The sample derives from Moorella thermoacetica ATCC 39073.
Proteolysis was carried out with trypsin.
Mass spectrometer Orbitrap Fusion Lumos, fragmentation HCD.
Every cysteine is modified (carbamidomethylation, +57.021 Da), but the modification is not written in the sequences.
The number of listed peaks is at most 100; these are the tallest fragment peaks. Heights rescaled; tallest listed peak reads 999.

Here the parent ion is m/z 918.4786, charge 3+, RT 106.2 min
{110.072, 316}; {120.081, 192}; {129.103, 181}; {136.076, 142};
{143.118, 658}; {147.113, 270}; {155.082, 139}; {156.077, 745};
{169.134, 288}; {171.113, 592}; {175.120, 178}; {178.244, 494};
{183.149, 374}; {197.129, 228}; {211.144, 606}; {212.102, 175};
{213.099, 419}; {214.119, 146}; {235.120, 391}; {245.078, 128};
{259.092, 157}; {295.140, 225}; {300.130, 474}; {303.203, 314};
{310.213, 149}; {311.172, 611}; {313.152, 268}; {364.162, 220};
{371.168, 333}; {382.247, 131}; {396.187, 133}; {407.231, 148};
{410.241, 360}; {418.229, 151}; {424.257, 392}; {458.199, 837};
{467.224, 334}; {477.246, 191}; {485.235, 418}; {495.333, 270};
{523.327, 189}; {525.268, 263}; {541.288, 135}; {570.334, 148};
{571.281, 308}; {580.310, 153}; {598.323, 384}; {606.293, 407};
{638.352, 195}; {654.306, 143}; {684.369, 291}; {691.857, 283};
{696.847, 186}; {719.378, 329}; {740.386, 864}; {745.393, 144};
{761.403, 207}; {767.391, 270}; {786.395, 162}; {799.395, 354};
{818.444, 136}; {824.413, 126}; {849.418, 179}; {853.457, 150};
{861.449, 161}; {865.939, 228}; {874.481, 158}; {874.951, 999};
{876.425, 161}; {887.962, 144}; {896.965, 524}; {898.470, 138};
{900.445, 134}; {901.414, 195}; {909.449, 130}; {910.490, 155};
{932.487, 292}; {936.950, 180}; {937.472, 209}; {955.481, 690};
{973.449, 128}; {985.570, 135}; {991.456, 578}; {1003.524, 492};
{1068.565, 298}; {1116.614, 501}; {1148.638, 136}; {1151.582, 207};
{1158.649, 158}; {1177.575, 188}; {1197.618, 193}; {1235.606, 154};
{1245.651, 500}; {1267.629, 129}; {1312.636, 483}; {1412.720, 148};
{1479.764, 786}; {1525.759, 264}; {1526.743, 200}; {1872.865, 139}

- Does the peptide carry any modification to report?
  None to report.

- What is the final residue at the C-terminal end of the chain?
  K = lysine.

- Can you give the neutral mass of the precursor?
  The expression (m/z − 1.00728) × 3 evaluates to 2752.414 Da.

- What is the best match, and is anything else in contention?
  AVLPGGTTAIFMDPHEIANVLGMDGVK
Estimated confidence: strong

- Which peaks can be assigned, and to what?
  110.072 = imm(H) | 120.081 = imm(F) | 129.103 = y1-H2O | 143.118 = a2 | 147.113 = y1 | 171.113 = b2 | 212.102 = internal PGG | 295.140 = y6-NH3(2+) | 303.203 = y3 | 310.213 = internal VLP | 313.152 = internal PGGT | 364.162 = internal PHE | 418.229 = y4 | 477.246 = internal PHEI | 485.235 = internal PGGTTA | 606.293 = y6 | 691.857 = y13(2+) | 719.378 = y7 | 740.386 = y14(2+) | 818.444 = y8 | 932.487 = y9 | 936.950 = y17(2+) | 1003.524 = y10 | 1116.614 = y11 | 1235.606 = y24(2+) | 1245.651 = y12 | 1479.764 = y14